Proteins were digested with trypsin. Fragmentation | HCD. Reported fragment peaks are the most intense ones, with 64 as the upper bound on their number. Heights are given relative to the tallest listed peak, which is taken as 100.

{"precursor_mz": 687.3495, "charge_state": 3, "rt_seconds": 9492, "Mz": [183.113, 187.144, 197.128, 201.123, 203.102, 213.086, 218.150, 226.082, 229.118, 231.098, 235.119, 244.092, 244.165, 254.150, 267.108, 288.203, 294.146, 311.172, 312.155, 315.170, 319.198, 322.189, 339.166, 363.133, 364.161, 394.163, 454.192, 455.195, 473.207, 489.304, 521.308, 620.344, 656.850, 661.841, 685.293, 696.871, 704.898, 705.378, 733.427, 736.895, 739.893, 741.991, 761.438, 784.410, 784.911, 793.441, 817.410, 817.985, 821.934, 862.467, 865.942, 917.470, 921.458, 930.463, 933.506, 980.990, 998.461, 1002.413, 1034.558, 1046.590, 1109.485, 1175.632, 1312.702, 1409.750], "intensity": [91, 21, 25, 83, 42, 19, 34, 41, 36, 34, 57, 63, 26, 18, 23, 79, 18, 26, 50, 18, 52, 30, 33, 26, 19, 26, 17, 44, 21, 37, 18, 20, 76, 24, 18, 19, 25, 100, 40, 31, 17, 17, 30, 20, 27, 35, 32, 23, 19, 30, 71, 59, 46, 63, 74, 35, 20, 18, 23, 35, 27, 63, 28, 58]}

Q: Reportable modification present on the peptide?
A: No, none to report.

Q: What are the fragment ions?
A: {"y2 +AK": 218.150, "y3 +T": 319.198, "y5 +GL": 489.304, "y6 +M": 620.344, "y7 +L": 733.427, "y8 +E": 862.467, "y9 +A": 933.506, "y10 +L": 1046.590, "y11 +E": 1175.632, "y12 +H": 1312.702, "y12++": 656.850, "y13 +P": 1409.750, "y13++": 705.378, "y15++ +AS": 784.410, "y16++ +Y": 865.942, "y17++ +E": 930.463, "y18++ +T": 980.990, "b2 +VT": 201.123, "y14-H2O++": 739.893, "y17-H2O++": 921.458, "b2-H2O": 183.113, "b3-H2O": 312.155, "internal-TE-CO": 203.102, "internal-TE-H2O": 213.086, "internal-TE": 231.098, "internal-PH": 235.119, "internal-HE": 267.108, "internal-PHE": 364.161, "internal-TEY": 394.163, "y15++ M+1": 784.911}

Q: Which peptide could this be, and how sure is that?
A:
1. VTEYASPHELAELMGLTAK, high, 99%